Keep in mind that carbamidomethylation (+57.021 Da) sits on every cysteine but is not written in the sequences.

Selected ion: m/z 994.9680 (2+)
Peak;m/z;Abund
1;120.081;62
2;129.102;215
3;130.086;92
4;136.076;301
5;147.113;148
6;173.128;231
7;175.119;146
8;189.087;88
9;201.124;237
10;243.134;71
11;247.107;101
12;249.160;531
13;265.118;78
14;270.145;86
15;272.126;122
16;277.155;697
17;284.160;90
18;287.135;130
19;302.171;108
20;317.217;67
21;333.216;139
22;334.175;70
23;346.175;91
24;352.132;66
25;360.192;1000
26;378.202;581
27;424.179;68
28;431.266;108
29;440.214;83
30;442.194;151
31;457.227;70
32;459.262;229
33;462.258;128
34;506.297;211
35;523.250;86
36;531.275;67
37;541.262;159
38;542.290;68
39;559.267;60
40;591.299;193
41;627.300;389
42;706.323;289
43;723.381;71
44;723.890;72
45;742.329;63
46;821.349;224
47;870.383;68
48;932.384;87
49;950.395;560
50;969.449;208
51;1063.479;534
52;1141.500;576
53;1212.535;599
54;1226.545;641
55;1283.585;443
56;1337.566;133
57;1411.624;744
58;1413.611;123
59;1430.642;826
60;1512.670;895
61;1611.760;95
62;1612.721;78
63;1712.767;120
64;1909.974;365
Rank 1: LYTVTGQYIEDDEESVK - 0.99
Precursor mass error: -2.4 ppm; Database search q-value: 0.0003; From protein: PsbP C-terminal domain-containing protein (LOC100840022, I1I8I7); Protein's organism: Brachypodium distachyon; Precursor neutral mass: 1987.921 Da; Residues the ladder does not order: L1-Y2, G6-Q7, S15-V16
Fragment annotation: 129.102 y1-H2O+, 130.086 y1-NH3+, 136.076 Y immonium, 147.113 y1+, 173.128 int. TV-CO, 201.124 int. TV, 243.134 int. IE, 247.107 int. YT-H2O, 249.160 a2+, 265.118 int. YT, 277.155 b2+, 284.160 int. TVT-H2O, 287.135 int. TGQ, 302.171 int. TVT, 333.216 y3+, 360.192 b3-H2O+, 378.202 b3+, 459.262 b4-H2O+, 462.258 y4+, 591.299 y5+, 706.323 y6+, 821.349 y7+, 932.384 y8-H2O+, 950.395 y8+, 1063.479 y9+, 1226.545 y10+, 1337.566 y11-NH3+, 1411.624 y12+, 1512.670 y13+

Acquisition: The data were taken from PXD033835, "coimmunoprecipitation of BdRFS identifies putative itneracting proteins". organism=Brachypodium distachyon. Sample conditions: material: leaf; health: healthy; extract: co-immunoprecipitation eluate, in-gel trypsin digest. The protease here was trypsin. Run on Q Exactive HF. Multiply charged fragments may be listed at their singly charged m/z, since the data were charge-deconvoluted.